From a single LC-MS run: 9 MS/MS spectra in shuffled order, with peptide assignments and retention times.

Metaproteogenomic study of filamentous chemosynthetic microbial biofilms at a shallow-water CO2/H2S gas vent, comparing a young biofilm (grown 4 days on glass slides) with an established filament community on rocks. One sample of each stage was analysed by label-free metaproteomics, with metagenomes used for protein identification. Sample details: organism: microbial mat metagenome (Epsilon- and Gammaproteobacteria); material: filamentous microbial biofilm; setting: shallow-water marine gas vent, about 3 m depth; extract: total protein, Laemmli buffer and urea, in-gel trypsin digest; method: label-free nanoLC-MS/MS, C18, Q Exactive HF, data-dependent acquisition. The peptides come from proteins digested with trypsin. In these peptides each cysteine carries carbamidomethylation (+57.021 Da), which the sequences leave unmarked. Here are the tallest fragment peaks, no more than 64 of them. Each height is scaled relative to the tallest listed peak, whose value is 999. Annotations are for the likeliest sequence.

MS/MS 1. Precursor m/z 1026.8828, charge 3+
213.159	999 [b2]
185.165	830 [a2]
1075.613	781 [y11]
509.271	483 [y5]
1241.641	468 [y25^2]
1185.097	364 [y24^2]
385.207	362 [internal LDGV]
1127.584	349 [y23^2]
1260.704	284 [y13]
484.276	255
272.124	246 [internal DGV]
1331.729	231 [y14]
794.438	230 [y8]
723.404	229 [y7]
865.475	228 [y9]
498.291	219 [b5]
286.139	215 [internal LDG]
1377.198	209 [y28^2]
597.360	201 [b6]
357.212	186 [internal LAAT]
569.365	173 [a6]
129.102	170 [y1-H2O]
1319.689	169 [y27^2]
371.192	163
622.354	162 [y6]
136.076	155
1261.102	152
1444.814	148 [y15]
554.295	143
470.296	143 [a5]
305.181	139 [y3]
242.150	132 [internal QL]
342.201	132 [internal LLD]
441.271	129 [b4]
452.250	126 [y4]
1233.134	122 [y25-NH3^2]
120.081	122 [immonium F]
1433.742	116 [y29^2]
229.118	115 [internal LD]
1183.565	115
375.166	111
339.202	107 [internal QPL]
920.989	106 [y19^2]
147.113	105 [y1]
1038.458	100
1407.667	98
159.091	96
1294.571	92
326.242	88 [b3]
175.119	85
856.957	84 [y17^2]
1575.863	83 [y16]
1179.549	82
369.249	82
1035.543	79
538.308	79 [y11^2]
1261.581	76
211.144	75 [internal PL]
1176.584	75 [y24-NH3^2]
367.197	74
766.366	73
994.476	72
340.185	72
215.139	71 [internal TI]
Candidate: VLLDGVIDGQLDGAHMLAGQPLAATIGFGTK [near certain, 99%]
Retention time: 151.3 min

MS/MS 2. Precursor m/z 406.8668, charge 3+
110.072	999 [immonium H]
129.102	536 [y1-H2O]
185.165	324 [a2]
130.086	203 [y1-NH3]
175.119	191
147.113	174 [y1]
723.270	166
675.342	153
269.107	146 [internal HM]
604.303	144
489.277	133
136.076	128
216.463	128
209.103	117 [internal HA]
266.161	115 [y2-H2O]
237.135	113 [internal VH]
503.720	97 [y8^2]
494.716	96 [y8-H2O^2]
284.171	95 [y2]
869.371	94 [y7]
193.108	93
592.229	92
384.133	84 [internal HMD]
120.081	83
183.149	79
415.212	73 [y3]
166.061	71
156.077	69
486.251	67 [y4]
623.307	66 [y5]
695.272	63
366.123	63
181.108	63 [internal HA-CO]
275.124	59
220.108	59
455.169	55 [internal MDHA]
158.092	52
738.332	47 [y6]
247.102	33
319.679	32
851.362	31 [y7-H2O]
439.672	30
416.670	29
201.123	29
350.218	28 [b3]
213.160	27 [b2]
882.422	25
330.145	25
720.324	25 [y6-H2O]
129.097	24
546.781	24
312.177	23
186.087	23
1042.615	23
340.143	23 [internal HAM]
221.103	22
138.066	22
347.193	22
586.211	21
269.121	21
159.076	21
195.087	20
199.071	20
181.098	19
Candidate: LVHMDHAMHK [near certain, 99%]
Retention time: 33.9 min

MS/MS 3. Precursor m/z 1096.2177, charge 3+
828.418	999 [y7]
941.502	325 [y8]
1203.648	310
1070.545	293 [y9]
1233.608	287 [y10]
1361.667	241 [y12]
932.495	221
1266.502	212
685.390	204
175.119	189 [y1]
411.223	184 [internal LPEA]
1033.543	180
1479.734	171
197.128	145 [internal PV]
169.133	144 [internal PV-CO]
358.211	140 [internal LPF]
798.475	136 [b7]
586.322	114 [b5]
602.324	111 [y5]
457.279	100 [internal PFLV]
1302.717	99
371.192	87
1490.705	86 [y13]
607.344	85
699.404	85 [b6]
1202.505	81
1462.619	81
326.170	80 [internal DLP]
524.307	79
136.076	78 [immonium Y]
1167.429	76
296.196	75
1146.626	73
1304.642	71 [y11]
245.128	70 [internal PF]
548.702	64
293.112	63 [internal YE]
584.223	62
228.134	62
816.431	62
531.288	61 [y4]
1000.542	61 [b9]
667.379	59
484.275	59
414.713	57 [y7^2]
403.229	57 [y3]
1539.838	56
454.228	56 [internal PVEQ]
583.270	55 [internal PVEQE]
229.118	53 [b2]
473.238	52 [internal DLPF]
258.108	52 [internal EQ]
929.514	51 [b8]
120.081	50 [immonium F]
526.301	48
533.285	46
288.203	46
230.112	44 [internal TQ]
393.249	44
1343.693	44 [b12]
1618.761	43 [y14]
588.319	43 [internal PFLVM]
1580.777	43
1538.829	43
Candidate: IDLPFLVMATQNPVEQEGAYELPEAQLDR [near certain, 99%]
Retention time: 160.1 min

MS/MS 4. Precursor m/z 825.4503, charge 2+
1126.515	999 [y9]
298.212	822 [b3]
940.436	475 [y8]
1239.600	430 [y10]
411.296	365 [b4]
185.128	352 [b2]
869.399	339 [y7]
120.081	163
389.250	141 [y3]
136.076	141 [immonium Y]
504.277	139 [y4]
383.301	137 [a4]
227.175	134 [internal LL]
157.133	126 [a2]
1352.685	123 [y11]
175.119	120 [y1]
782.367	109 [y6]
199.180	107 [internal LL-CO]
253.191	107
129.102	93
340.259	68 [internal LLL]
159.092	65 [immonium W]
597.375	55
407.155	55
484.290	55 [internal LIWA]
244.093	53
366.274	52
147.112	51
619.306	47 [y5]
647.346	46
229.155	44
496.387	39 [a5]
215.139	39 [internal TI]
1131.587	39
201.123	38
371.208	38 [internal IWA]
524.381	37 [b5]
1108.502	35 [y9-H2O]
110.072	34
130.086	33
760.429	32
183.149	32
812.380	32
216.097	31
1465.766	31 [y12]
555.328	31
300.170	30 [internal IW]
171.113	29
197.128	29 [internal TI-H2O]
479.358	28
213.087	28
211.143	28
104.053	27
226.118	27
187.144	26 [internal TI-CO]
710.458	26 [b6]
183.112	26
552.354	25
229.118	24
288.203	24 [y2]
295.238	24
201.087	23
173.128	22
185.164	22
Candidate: ALLLIWASYDDTIR [near certain, 99%]
Retention time: 151.4 min

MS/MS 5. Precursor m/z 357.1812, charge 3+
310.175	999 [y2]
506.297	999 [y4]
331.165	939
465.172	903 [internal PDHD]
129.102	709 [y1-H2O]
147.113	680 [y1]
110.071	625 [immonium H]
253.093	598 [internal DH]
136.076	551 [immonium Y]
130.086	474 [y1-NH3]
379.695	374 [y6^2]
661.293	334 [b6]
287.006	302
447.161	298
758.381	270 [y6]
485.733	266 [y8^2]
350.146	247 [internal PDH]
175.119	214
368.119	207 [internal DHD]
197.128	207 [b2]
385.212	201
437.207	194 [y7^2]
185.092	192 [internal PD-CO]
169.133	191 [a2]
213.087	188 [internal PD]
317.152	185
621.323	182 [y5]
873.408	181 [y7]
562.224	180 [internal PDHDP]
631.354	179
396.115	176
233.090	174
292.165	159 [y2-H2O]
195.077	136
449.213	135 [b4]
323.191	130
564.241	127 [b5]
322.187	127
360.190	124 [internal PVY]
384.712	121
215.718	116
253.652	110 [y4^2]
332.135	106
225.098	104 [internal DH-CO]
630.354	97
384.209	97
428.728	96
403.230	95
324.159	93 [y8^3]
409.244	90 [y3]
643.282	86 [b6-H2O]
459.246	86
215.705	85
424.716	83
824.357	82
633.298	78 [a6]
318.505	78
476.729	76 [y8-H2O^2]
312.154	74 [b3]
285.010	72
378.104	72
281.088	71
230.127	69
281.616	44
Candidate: VPDHDPVYK [near certain, 99%]
Retention time: 39.7 min

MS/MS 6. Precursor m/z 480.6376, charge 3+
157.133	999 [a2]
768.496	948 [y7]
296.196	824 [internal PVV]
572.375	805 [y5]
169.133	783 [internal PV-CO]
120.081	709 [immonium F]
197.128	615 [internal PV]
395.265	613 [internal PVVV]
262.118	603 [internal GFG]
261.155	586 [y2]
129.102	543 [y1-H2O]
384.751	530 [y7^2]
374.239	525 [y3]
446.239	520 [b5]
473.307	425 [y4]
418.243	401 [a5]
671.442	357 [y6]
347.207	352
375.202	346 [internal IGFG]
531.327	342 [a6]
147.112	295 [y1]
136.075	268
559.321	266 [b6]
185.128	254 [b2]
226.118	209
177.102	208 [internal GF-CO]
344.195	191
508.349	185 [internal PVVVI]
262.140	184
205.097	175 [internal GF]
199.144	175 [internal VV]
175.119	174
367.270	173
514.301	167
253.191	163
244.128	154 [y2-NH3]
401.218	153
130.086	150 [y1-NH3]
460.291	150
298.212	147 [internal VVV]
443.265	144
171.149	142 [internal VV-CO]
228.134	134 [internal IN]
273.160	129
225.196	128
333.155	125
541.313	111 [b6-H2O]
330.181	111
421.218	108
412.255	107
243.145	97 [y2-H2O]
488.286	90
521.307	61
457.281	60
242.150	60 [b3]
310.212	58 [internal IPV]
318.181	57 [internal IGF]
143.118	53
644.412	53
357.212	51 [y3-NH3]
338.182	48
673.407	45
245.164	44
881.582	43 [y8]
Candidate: AIGFGLIPVVVINK [near certain, 99%]
Retention time: 152.6 min

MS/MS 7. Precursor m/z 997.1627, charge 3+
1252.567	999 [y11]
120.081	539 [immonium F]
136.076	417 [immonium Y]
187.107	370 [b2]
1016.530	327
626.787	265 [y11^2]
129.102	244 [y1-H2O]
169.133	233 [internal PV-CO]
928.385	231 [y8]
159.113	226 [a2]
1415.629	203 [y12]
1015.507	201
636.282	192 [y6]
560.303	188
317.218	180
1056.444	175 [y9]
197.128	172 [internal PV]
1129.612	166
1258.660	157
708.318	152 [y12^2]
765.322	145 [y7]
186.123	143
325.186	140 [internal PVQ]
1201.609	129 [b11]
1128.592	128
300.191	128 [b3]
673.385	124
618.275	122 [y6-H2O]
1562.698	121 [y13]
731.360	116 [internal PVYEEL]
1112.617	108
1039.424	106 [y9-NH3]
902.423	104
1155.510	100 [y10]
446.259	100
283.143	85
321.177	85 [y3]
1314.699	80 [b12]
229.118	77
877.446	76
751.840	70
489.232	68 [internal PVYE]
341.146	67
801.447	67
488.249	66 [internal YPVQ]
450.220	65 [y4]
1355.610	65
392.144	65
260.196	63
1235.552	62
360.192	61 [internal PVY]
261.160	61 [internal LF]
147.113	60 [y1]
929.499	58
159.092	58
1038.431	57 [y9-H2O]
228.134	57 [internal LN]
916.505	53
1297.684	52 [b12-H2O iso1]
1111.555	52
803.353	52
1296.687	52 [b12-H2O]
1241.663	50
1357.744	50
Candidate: SVLPVYEELNGLLFYPVQYEGEESSK [near certain, 99%]
Retention time: 161.9 min

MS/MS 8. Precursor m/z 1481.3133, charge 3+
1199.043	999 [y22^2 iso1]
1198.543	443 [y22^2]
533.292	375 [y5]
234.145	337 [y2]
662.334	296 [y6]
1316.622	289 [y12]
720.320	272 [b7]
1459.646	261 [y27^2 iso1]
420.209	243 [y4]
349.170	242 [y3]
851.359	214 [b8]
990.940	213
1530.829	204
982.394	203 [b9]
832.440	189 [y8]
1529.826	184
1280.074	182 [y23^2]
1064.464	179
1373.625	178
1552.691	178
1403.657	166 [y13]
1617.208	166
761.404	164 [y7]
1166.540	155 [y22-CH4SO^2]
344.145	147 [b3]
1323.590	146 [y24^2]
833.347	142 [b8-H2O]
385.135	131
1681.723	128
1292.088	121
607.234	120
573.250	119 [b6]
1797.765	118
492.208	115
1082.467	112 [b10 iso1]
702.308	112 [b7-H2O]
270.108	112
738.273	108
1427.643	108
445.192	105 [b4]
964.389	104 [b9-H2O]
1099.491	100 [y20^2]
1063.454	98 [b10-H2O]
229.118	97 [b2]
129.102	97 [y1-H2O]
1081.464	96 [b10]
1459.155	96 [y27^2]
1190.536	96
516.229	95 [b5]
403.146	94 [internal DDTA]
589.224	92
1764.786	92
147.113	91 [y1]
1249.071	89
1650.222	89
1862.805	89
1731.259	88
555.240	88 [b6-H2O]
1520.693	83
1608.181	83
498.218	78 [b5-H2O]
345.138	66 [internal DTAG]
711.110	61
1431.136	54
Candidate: LDDTAGFMMVEEWGDVSYPTAFGM[Oxidation]EDKSPEEEAVELADSK [near certain, 98%]
Retention time: 152.2 min

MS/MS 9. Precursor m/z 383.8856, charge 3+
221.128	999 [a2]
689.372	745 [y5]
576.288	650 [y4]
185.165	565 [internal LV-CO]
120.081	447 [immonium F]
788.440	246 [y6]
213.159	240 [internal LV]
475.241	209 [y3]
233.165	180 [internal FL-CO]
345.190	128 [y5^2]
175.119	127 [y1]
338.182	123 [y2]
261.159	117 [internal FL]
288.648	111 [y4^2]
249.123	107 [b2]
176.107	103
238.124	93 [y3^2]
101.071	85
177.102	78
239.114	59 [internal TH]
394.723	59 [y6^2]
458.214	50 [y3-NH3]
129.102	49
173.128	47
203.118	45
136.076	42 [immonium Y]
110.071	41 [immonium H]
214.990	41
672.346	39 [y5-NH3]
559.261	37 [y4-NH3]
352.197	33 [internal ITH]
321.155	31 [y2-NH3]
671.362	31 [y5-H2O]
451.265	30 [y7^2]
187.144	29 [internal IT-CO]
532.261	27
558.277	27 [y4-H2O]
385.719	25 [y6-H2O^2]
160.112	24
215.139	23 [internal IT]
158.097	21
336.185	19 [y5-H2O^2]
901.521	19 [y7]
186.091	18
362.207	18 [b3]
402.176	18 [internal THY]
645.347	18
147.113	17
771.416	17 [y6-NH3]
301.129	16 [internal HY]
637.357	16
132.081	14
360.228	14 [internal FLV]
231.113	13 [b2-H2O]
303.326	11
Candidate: TFLVITHYR [near certain, 99%]
Retention time: 94.8 min